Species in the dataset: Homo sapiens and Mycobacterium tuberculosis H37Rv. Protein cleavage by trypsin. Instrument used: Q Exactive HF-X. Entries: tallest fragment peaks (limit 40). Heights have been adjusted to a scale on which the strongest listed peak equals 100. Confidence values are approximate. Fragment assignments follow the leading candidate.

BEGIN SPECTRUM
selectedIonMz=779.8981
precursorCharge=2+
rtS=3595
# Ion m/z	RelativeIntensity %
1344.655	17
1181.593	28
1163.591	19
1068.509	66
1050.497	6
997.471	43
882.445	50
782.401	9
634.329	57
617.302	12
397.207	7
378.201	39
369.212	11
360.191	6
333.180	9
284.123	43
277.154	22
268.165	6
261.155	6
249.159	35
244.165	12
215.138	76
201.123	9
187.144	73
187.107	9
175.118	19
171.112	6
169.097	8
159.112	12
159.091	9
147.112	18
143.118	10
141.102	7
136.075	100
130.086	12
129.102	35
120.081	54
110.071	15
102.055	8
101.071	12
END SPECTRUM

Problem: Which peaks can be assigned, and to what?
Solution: 136.075 -> Imm-Y | 215.138 -> b2 | 187.144 -> a2 | 1068.509 -> y9 | 634.329 -> y5 | 120.081 -> Imm-F | 882.445 -> y7 | 997.471 -> y8 | 378.201 -> b3 | 249.159 -> int. LY-CO | 1181.593 -> y10 | 277.154 -> int. LY | 175.118 -> y1 | 1163.591 -> y10-H2O | 1344.655 -> y11 | 617.302 -> y5-NH3 | 360.191 -> b3-H2O | 1050.497 -> y9-H2O

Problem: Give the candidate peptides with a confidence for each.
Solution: TLYLADTFPTNFR
Probability: 0.99

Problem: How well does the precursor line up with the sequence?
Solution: Since the calculated m/z is 779.8986, the error works out to -0.7 ppm.

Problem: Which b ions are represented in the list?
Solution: b2 and b3.

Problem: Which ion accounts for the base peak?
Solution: For m/z 136.075, the assignment is Imm-Y: the immonium ion of tyrosine.